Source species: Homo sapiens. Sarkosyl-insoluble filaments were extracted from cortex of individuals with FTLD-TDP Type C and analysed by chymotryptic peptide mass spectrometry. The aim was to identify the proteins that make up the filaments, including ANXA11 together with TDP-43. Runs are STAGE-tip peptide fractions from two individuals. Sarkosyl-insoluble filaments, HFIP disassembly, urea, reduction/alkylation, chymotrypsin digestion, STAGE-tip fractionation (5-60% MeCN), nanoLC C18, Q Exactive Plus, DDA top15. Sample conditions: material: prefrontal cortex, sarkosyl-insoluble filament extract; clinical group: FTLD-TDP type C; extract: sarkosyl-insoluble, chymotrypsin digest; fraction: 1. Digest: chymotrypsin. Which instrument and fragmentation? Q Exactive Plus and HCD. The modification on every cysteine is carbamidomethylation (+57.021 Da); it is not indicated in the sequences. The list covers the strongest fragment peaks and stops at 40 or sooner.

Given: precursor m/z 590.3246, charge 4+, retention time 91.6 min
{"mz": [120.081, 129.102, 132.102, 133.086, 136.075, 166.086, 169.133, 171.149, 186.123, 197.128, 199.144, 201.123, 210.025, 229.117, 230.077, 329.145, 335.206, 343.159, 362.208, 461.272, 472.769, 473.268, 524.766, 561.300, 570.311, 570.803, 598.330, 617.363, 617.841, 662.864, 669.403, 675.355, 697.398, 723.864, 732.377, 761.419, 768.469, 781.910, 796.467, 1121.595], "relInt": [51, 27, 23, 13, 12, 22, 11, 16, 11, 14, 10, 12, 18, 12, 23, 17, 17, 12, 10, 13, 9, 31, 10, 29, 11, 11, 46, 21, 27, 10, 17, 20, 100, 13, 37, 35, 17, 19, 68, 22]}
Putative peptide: AERGALVVVNDLGGDFKGVGKGSL, probability 0.90
Mods: none
Calculated mass: 2357.2703 Da
Mass error: -0.4 ppm
Bond coverage: 10 of 23
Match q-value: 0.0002
Taxon: Homo sapiens
Neutral mass: 2357.269 Da
Assigned peaks:
| m/z | ion |
|---|---|
| 120.08 | Imm-F |
| 132.10 | y(1) |
| 171.15 | internal VV-CO |
| 186.12 | internal KG |
| 199.14 | internal VV |
| 201.12 | y(2)-H2O |
| 229.12 | internal DL |
| 230.08 | internal ND |
| 329.15 | internal VND |
| 343.16 | internal NDL |
| 461.27 | y(5) |
| 561.30 | y(12)^2 |
| 598.33 | b(6) |
| 617.36 | y(7) |
| 617.84 | y(13)^2 |
| 669.40 | a(7) |
| 675.36 | y(14)^2 |
| 697.40 | b(7) |
| 723.86 | y(15)-NH3^2 |
| 732.38 | y(15)^2 |
| 768.47 | a(8) |
| 781.91 | y(16)^2 |
| 796.47 | b(8) |
| 1121.60 | y(12) |